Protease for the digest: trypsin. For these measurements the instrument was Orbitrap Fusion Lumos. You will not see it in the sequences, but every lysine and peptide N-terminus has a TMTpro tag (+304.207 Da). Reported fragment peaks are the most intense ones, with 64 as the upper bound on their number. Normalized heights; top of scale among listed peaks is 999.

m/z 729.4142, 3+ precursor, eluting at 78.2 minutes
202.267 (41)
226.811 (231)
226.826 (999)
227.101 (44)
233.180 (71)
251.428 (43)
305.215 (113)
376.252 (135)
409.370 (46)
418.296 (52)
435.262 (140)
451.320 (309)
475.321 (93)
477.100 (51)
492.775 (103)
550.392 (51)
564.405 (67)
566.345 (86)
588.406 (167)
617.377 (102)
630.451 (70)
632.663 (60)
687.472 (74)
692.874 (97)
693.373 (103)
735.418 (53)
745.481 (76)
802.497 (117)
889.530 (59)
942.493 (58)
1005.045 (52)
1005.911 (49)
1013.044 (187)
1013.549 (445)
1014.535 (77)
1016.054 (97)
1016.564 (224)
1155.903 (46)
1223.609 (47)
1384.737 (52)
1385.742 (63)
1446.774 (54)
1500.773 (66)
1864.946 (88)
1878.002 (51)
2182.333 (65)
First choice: AVLVDSVVDDKFN(deam)R
Assignment confidence: 0.95
Close rivals: none
Modifications: deamidation on N13 | Elemental formula: C85[13C]14H162N20[15N]4O30 | Calculated monoisotopic mass: 2185.2240 Da | Matched intensity: 25% | Bonds covered: 8 of 13 | Source protein: Large ribosomal subunit protein uL4 (rplD, P61061) | Species: Bdellovibrio bacteriovorus | Precursor neutral mass: 2185.221 Da | Order taken from the database: V7-D9, K11-R14
Marked peaks: y4(2+) (435.262) | y5(2+) (492.775) | y9 (1384.737) | y9(2+) (692.874) | b1 (376.252) | b2 (475.321) | b3 (588.406) | b4 (687.472) | b5 (802.497) | b6 (889.530) | intact tag (305.215) | y9(2+) isotope (693.373) | y9 isotope (1385.742)